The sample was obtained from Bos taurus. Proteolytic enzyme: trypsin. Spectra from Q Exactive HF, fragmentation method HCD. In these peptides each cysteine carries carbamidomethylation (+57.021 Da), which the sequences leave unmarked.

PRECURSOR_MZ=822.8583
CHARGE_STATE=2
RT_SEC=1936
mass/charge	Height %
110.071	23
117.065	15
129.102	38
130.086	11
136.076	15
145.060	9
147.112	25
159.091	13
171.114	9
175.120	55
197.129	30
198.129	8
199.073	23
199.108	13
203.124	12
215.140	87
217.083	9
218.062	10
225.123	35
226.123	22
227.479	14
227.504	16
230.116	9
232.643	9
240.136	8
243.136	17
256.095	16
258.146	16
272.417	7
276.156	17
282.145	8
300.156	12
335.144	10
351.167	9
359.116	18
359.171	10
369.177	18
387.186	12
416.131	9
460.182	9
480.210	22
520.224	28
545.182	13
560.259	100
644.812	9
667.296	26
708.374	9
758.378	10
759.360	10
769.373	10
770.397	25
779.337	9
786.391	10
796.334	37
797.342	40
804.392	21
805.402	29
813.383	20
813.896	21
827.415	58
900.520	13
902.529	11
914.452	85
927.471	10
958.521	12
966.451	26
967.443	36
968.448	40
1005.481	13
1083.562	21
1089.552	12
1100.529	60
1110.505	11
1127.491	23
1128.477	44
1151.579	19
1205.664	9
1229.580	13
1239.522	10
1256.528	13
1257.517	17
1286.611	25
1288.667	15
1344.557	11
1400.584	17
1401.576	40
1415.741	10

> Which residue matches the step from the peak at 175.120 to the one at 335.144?
A gap of 160.024 fits cysteine (C) with carbamidomethylation, residue mass 160.031.

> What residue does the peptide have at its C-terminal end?
Arginine (R).

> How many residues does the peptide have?
Residues: 14.

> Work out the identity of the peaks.
y1 (175.120); y2 (335.144); y4 (560.259); y6 (770.397); y7 (827.415); y8 (914.452); y9 (1100.529); y10 (1229.580); y11 (1286.611); b3 (359.116); b5 (545.182); int. GEWS (460.182); imm. W (159.091)

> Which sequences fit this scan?
DDQGEWSGPLPQCR
Estimated probability: 0.99
Likely interfering peptide: ELGSECGIEFDEEK [z=2] - y1 (147.112); b2 (243.136); y2 (276.156); b3 (300.156); b4 (387.186); y4 (520.224); y5 (667.296); y6 (796.334)